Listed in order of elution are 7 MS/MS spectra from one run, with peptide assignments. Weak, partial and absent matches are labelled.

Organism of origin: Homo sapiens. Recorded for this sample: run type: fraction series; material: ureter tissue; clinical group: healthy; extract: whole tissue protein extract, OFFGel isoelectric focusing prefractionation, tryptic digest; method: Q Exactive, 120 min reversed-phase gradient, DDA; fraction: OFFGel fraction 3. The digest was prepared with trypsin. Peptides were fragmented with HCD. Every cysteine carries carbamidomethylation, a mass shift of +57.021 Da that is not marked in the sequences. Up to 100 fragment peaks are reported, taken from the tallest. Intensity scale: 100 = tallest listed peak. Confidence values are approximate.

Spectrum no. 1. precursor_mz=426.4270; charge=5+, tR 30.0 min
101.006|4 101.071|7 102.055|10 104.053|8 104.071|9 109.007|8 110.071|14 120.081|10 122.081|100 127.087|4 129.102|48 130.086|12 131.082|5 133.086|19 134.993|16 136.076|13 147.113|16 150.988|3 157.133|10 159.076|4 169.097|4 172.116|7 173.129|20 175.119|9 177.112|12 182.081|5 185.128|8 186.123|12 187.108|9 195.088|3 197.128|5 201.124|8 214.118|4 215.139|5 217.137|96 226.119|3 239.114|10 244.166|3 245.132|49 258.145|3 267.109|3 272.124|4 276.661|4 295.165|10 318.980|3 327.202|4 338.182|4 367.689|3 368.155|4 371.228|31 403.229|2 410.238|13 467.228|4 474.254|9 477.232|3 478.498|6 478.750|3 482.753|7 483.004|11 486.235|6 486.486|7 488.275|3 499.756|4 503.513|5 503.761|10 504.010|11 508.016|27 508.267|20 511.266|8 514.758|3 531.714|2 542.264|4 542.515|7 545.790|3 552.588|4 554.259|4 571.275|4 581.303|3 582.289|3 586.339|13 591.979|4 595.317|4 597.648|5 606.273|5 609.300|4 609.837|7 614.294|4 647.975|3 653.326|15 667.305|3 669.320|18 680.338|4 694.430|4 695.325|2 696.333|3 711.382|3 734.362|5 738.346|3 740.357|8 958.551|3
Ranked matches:
1) VTHELQAMKDKIKENSEK (confidence 0.90)
Protein's organism: Homo sapiens; Precursor neutral mass: 2127.099 Da
Labelled peaks:
101.071	imm. Q
102.055	imm. E
104.053	imm. M
110.071	imm. H
129.102	y1-H2O
130.086	y1-NH3
147.113	y1
173.129	a2
201.124	b2
258.145	y2-H2O
338.182	b3
367.689	y6++
467.228	b4
474.254	y12+++
477.232	y4
488.275	y8++
511.266	b9-NH3++
545.790	y9++
597.648	y15+++
606.273	y5
609.837	y10++
734.362	y6

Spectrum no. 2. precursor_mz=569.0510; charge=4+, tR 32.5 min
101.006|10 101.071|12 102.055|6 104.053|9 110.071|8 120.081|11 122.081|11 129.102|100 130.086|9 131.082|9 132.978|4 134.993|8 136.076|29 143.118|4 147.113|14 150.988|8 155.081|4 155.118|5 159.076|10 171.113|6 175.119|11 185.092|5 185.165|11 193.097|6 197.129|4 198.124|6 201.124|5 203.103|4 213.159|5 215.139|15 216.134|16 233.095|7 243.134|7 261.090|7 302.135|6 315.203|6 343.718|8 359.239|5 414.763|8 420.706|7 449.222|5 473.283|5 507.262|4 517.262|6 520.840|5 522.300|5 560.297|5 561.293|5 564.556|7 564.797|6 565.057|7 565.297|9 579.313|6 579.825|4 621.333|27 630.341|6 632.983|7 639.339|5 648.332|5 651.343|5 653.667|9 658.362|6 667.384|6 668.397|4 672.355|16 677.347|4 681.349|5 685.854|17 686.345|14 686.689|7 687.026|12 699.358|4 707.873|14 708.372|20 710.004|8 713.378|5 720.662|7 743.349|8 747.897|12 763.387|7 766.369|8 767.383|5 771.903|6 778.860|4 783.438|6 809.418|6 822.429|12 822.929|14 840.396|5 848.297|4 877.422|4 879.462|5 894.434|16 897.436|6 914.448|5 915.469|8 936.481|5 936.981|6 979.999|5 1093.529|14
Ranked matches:
1) SKVSDLTQAAN(deam)KNNDALRQAK (confidence 0.45)
2) SKVSDLTQAANKN(deam)NDALRQAK (confidence 0.30)
3) SKVSDLTQAANKNN(deam)DALRQAK (confidence 0.20)
The peaks do not settle the modification site.
Protein's organism: Homo sapiens; Precursor neutral mass: 2272.175 Da
Labelled peaks, assuming the first:
101.071	imm. Q
129.102	y1-H2O
130.086	y1-NH3
147.113	y1
198.124	b2-H2O
201.124	y2-NH3
216.134	b2
302.135	int VSD
315.203	b3
343.718	y6++
517.262	b5
564.797	precursor-NH3++++
630.341	b6
653.667	y18+++
672.355	y12++
686.689	y19+++
687.026	y19+++ iso1
699.358	y13-NH3++
707.873	y13++
708.372	y13++ iso1
713.378	b7-H2O
763.387	y14-NH3++
771.903	y14++
783.438	y7-H2O
822.429	y15++
822.929	y15++ iso1
936.481	y17++
936.981	y17++ iso1
979.999	y18++

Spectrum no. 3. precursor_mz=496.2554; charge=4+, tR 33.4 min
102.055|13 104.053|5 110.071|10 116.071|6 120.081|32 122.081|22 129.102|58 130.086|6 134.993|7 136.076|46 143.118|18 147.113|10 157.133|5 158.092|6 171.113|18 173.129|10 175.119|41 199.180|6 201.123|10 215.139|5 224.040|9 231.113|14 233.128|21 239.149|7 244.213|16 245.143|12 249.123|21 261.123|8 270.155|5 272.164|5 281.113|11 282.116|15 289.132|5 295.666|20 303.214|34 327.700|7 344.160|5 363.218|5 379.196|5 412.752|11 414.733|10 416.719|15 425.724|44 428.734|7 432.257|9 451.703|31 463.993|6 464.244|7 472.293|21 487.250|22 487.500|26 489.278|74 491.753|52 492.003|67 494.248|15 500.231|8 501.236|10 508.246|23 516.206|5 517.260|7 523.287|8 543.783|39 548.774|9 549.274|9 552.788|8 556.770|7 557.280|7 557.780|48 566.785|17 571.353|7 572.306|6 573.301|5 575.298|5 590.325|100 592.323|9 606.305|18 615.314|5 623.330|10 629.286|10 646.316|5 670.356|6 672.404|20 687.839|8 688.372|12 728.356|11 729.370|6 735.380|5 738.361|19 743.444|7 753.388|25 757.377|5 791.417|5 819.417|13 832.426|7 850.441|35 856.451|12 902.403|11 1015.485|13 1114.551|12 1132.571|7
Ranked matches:
1) EFKDREDLVPYTGEKR (confidence 0.99)
Protein's organism: Homo sapiens; Precursor neutral mass: 1980.992 Da
Labelled peaks:
102.055	a1
120.081	imm. F
136.076	imm. Y
158.092	y1-NH3
175.119	y1
233.128	int PY-CO
245.143	y4++
249.123	a2
261.123	int PY
295.666	y5++
303.214	y2
416.719	y7-H2O++
425.724	y7++
432.257	y3
451.703	b7-H2O++
463.993	y15++++
464.244	y15++++ iso1
489.278	y4
491.753	precursor-H2O++++
492.003	precursor-NH3++++
508.246	b8-H2O++
516.206	int DRED
523.287	y9-NH3++
557.780	b9-H2O++
566.785	b9++
573.301	y5-NH3
590.325	y5
606.305	b10-H2O++
615.314	b10++
687.839	b11-H2O++
735.380	y6-H2O
738.361	b12-H2O++
753.388	y6
832.426	y7-H2O
850.441	y7
902.403	b7-H2O
1015.485	b8-H2O
1114.551	b9-H2O
1132.571	b9

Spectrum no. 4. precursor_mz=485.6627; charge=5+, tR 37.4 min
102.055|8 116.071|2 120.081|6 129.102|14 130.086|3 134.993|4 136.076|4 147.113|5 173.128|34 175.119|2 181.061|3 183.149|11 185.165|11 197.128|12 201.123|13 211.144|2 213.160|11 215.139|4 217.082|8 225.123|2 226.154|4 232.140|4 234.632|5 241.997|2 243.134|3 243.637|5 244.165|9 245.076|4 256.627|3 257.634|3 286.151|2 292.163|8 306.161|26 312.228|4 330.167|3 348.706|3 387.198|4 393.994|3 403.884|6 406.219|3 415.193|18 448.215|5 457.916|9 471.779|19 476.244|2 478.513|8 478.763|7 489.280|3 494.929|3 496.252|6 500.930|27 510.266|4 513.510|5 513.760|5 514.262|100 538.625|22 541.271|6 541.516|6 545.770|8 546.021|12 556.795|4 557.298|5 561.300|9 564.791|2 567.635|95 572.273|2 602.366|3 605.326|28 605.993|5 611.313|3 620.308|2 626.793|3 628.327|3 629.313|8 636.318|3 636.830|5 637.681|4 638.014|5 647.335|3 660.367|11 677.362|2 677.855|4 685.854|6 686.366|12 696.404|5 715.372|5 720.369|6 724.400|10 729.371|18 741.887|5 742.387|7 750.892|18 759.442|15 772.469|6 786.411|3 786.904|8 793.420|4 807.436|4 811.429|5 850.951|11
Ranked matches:
1) EREVPISLEVSQDRRAEVSPK (confidence 0.99)
Protein's organism: Homo sapiens; Precursor neutral mass: 2423.277 Da
Labelled peaks:
102.055	a1
129.102	y1-H2O
130.086	y1-NH3
147.113	y1
173.128	int IS-CO
183.149	int PI-CO
197.128	int VP
201.123	int IS
211.144	int PI
215.139	int LE-CO
225.123	int LE-H2O
226.154	y2-H2O
243.134	int LE
244.165	y2
257.634	b4++
286.151	b2
306.161	b5++
330.167	int SLE
387.198	a3
406.219	b7++
415.193	b3
457.916	y12+++
471.779	y8++
496.252	b4-H2O
500.930	y13+++
514.262	b4
538.625	y14+++
567.635	y15+++
605.326	y16+++
611.313	b5
628.327	y11-NH3++
636.830	y11++
637.681	y17+++
638.014	y17+++ iso1
677.362	y12-H2O++
677.855	y12-NH3++
686.366	y12++
696.404	a6
724.400	b6
750.892	y13++
793.420	b7-H2O
807.436	y14++
811.429	b7
850.951	y15++

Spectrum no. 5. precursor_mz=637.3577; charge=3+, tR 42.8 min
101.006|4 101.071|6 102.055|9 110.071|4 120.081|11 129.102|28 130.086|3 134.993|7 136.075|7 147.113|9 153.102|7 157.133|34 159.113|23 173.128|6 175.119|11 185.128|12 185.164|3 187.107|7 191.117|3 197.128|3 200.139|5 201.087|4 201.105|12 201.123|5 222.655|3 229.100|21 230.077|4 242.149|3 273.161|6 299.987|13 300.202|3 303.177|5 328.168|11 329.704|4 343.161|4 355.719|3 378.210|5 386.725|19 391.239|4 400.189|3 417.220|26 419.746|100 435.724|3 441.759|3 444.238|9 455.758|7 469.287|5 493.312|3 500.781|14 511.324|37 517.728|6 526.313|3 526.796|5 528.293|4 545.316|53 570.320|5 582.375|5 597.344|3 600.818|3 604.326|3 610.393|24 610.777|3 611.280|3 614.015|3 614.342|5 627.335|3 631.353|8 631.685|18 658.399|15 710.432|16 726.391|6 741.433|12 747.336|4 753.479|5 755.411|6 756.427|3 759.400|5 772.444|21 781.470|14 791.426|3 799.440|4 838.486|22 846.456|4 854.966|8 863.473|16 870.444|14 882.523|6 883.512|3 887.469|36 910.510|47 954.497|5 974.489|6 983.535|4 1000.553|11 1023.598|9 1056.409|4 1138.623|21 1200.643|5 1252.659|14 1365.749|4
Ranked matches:
1) AIQRLQAEIDNIKNQR (confidence 0.99)
Protein's organism: Homo sapiens; Precursor neutral mass: 1909.051 Da
Labelled peaks:
101.071	imm. Q
102.055	imm. E
157.133	a2
175.119	y1
185.128	b2
201.087	int AE
230.077	int DN
242.149	int IQ
273.161	y4++
303.177	y2
329.704	y5++
343.161	int IDN
355.719	b6++
378.210	y6-NH3++
386.725	y6++
391.239	b7++
400.189	y3-NH3
417.220	y3
435.724	y7-NH3++
444.238	y7++
455.758	b8++
469.287	b4
500.781	y8++
526.313	int QRLQ
528.293	y4-NH3
545.316	y4
582.375	b5
600.818	y10++
631.353	precursor-H2O+++
631.685	precursor-NH3+++
658.399	y5
710.432	b6
755.411	y6-NH3
772.444	y6
781.470	b7
799.440	y13++
854.966	y14-NH3++
863.473	y14++
870.444	y7-NH3
887.469	y7
910.510	b8
983.535	y8-NH3
1000.553	y8
1023.598	b9
1138.623	b10
1200.643	y10
1252.659	b11
1365.749	b12

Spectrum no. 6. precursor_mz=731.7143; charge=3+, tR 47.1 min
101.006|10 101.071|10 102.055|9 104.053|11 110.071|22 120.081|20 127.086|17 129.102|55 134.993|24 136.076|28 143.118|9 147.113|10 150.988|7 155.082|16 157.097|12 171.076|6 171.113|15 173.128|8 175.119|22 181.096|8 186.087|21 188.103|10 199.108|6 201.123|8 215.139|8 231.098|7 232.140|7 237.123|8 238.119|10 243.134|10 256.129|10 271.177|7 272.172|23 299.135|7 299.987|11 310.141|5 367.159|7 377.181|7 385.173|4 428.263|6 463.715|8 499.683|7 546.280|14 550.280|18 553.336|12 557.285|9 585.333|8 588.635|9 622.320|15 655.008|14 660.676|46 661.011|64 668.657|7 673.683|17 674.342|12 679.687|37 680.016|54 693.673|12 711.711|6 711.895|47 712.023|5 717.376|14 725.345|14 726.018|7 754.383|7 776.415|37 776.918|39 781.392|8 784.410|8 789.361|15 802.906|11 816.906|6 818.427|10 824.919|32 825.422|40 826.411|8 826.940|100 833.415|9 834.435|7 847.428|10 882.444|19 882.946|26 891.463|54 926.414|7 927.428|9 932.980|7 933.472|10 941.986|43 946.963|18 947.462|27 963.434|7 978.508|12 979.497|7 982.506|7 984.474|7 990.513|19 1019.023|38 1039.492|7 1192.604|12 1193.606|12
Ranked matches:
1) (carb)-LGPTETETSEHIAIRGPVSR (confidence 0.99)
Protein's organism: Homo sapiens; Precursor neutral mass: 2192.121 Da
Labelled peaks:
102.055	imm. E
110.071	imm. H
129.102	a1
157.097	b1
175.119	y1
238.119	int GPT-H2O
256.129	int GPT
385.173	int GPTE
428.263	y8++
553.336	y10++
660.676	y18+++
661.011	y18+++ iso1
679.687	y19+++
680.016	y19+++ iso1
711.895	y13++
776.415	y14++
776.918	y14++ iso1
818.427	y15-NH3++
826.940	y15++
882.946	y16-NH3++
891.463	y16++
932.980	y17-H2O++
933.472	y17-NH3++
941.986	y17++
990.513	y18++
1019.023	y19++

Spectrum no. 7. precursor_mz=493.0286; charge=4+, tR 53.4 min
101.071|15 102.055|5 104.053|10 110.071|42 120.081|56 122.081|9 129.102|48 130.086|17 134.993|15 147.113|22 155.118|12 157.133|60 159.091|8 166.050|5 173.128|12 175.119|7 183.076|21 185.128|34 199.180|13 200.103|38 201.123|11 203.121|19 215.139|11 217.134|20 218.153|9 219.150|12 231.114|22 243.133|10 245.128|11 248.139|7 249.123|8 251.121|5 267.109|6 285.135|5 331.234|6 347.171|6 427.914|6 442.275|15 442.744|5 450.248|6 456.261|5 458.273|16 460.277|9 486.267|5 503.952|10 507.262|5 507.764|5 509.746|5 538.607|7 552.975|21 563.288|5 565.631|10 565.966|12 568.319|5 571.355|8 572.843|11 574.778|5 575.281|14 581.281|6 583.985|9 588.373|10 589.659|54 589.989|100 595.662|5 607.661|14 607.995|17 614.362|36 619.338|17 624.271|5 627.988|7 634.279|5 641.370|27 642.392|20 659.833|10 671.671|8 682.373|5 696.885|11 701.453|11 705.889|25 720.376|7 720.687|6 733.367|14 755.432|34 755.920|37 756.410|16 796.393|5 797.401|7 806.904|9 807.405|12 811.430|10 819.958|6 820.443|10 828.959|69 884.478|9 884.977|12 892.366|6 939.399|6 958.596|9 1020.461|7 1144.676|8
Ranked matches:
1) LAQFVEHWEKLKELAK (confidence 0.99)
Protein's organism: Homo sapiens; Precursor neutral mass: 1968.085 Da
Labelled peaks:
101.071	imm. Q
102.055	imm. E
110.071	imm. H
120.081	imm. F
129.102	y1-H2O
130.086	y1-NH3
147.113	y1
157.133	a2
159.091	imm. W
185.128	b2
200.103	int AQ
201.123	y2-NH3
215.139	int EL-CO
218.153	y2
243.133	int EL
267.109	int EH
331.234	y3
347.171	int AQF
427.914	y10+++
460.277	y4
552.975	y13+++
572.843	y9++
581.281	int HWEK
588.373	y5
595.662	y14+++
619.338	y15+++
641.370	y10++
696.885	y11-H2O++
701.453	y6
705.889	y11++
755.432	y12++
811.430	b13-NH3++
819.958	y13-H2O++
820.443	y13-NH3++
828.959	y13++
884.478	y14-NH3++
884.977	y14-NH3++ iso1
958.596	y8
1144.676	y9